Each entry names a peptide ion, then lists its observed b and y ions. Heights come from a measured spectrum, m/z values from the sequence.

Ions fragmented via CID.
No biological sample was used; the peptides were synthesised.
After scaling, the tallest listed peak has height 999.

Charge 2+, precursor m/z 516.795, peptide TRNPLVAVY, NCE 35
182.0812 57 y1 / 235.1295 1 b4 2+ / 258.1561 4 b2 / 281.1496 53 y2
291.6715 1 b5 2+ / 341.2057 4 b6 2+ / 352.1867 58 y3 / 372.1990 8 b3
376.7243 230 b7 2+ / 426.2585 999 b8 2+ / 451.2551 23 y4 / 466.2716 1 y8 2+
469.2518 1 b4 / 564.3392 1 y5 / 582.3358 33 b5 / 661.3920 8 y6
681.4042 160 b6 / 752.4413 199 b7 / 775.4349 4 y7 / 851.5098 129 b8
931.5359 1 y8

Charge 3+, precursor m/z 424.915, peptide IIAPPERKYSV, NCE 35
118.0863 1 y1 / 205.1183 1 y2 / 227.1754 85 b2 / 298.2125 11 b3
326.6925 3 y5 2+ / 368.1816 1 y3 / 389.2345 1 b7 2+ / 391.2138 9 y6 2+
395.2653 3 b4 / 439.7402 2 y7 2+ / 453.2820 1 b8 2+ / 488.2665 47 y8 2+
492.3181 1 b5 / 523.7851 999 y9 2+ / 534.8137 1 b9 2+ / 578.3297 246 b10 2+
580.3271 104 y10 2+ / 621.3607 1 b6 / 652.3777 1 y5 / 777.4617 1 b7
878.4730 2 y7 / 975.5258 1 y8

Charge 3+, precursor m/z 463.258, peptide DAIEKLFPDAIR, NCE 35
175.1190 3 y1 / 187.0713 89 b2 / 279.1501 1 b5 2+ / 286.1635 484 y5 2+
288.2030 9 y2 / 300.1554 65 b3 / 335.6921 3 b6 2+ / 359.6978 72 y6 2+
409.2263 140 b7 2+ / 416.2398 6 y7 2+ / 429.1980 11 b4 / 457.7527 1 b8 2+
474.2671 54 y4 / 480.2873 47 y8 2+ / 515.2662 6 b9 2+ / 544.8086 592 y9 2+
550.7848 6 b10 2+ / 557.2930 7 b5 / 571.3198 263 y5 / 601.3506 999 y10 2+
607.3268 1 b11 2+ / 636.8691 2 y11 2+ / 670.3770 70 b6 / 718.3882 8 y6
817.4454 129 b7 / 831.4723 4 y7 / 914.4982 1 b8 / 1029.5251 1 b9
1100.5623 1 b10

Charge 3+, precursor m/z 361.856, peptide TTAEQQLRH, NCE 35
156.0768 20 y1 / 203.1026 89 b2 / 213.1346 1 y3 2+ / 274.1397 2 b3
277.1639 2 y4 2+ / 312.1779 6 y2 / 341.1932 999 y5 2+ / 403.1823 3 b4
405.7145 33 y6 2+ / 425.2619 12 y3 / 441.2330 721 y7 2+ / 464.7460 7 b8 2+
491.7569 82 y8 2+ / 531.2409 1 b5 / 553.3205 3 y4 / 659.2995 1 b6
681.3791 2 y5 / 772.3835 1 b7 / 810.4217 1 y6

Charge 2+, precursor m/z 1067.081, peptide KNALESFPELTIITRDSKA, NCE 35
305.1819 3 y3 / 314.1823 17 b3 / 420.2089 8 y4 / 427.2664 19 b4
502.7904 18 y9 2+ / 556.3090 78 b5 / 559.3324 28 y10 2+ / 565.2980 42 b10 2+
576.3100 31 y5 / 643.3409 28 b6 / 672.3639 24 b12 2+ / 672.3801 24 y12 2+
677.3577 124 y6 / 779.4298 30 b14 2+ / 789.4303 36 y14 2+ / 790.4094 361 b7
790.4418 361 y7 / 857.4803 58 b15 2+ / 887.4622 31 b8 / 903.5258 96 y8
910.4937 41 y16 2+ / 914.9938 550 b16 2+ / 946.0122 162 y17 2+ / 958.5098 81 b17 2+
1003.0337 308 y18 2+ / 1004.5735 284 y9 / 1016.5048 64 b9 / 1022.5573 999 b18 2+
1117.6576 93 y10 / 1129.5887 67 b10 / 1230.6365 55 b11 / 1246.7002 30 y11
1343.7206 952 b12 / 1343.7529 952 y12 / 1456.8046 67 b13 / 1490.8213 154 y13
1557.8523 16 b14 / 1577.8534 266 y14 / 1706.8960 91 y15 / 1713.9534 12 b15
1819.9800 29 y16 / 1828.9803 58 b16 / 1891.0171 31 y17

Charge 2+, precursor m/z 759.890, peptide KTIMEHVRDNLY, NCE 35
230.1499 10 b2 / 295.1652 7 y2 / 343.2340 27 b3 / 390.2060 8 y6 2+
409.2082 19 y3 / 420.2258 2 b7 2+ / 458.7354 13 y7 2+ / 474.2745 27 b4
498.2764 29 b8 2+ / 523.2567 17 y8 2+ / 524.2351 8 y4 / 555.7899 71 b9 2+
588.7770 26 y9 2+ / 603.3171 121 b5 / 612.8113 178 b10 2+ / 645.3190 148 y10 2+
669.3533 999 b11 2+ / 680.3362 235 y5 / 695.8428 316 y11 2+ / 740.3760 77 b6
779.4046 141 y6 / 839.4444 132 b7 / 916.4636 314 y7 / 995.5455 52 b8
1045.5061 179 y8 / 1110.5724 110 b9 / 1176.5466 172 y9 / 1224.6154 13 b10
1289.6307 98 y10 / 1337.6995 2 b11 / 1390.6783 63 y11

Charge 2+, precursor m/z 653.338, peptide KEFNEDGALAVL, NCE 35
231.1703 40 y2 / 258.1448 4 b2 / 302.2074 17 y3 / 382.1665 4 b6 2+
405.2133 16 b3 / 415.2915 16 y4 / 446.1958 4 b8 2+ / 486.3286 18 y5
502.7378 49 b9 2+ / 519.2562 20 b4 / 538.2563 326 b10 2+ / 543.3501 59 y6
587.7906 999 b11 2+ / 648.2988 2 b5 / 763.3257 25 b6 / 787.4196 4 y8
820.3472 16 b7 / 891.3843 35 b8 / 901.4625 14 y9 / 1004.4683 55 b9
1048.5310 4 y10 / 1075.5055 227 b10 / 1174.5739 26 b11 / 1177.5735 1 y11

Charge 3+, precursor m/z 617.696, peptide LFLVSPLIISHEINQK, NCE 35
195.1108 1 y3 2+ / 261.1598 160 b2 / 275.1714 1 y2 / 316.1741 2 y5 2+
374.2438 50 b3 / 389.2143 8 y3 / 428.2196 8 y7 2+ / 473.3122 28 b4
502.2984 14 y4 / 560.3442 15 b5 / 597.8457 62 y10 2+ / 631.3409 2 y5
646.3721 48 y11 2+ / 657.3970 3 b6 / 675.3950 5 b12 2+ / 689.8881 235 y12 2+
739.4223 305 y13 2+ / 768.3999 15 y6 / 770.4811 4 b7 / 795.9643 999 y14 2+
852.9878 55 b15 2+ / 855.4319 8 y7 / 869.4985 54 y15 2+ / 883.5651 10 b8
968.5160 3 y8 / 996.6492 1 b9 / 1081.6000 16 y9 / 1194.6841 12 y10
1462.8668 1 b13 / 1477.8373 1 y13

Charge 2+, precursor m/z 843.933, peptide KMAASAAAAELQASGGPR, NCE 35
260.1427 13 b2 / 272.1717 29 y2 / 329.1932 41 y3 / 331.1798 29 b3
386.2146 171 y4 / 387.2024 23 b9 2+ / 402.2169 98 b4 / 473.2467 255 y5
489.2490 92 b5 / 493.2567 4 y10 2+ / 508.2657 6 b11 2+ / 544.2838 288 y6
560.2861 236 b6 / 572.2950 24 b12 2+ / 631.3232 317 b7 / 643.3284 21 y14 2+
651.3295 5 b14 2+ / 672.3423 344 y7 / 702.3604 397 b8 / 714.3655 31 y16 2+
773.3975 314 b9 / 785.4265 530 y8 / 902.4400 245 b10 / 914.4690 559 y9
985.5061 999 y10 / 1015.5241 220 b11 / 1056.5432 988 y11 / 1127.5803 909 y12
1143.5826 218 b12 / 1198.6174 423 y13 / 1214.6198 142 b13 / 1285.6495 429 y14
1301.6519 104 b14 / 1356.6866 175 y15 / 1358.6732 43 b15 / 1415.6947 37 b16
1427.7238 294 y16 / 1512.7476 10 b17 / 1558.7642 105 y17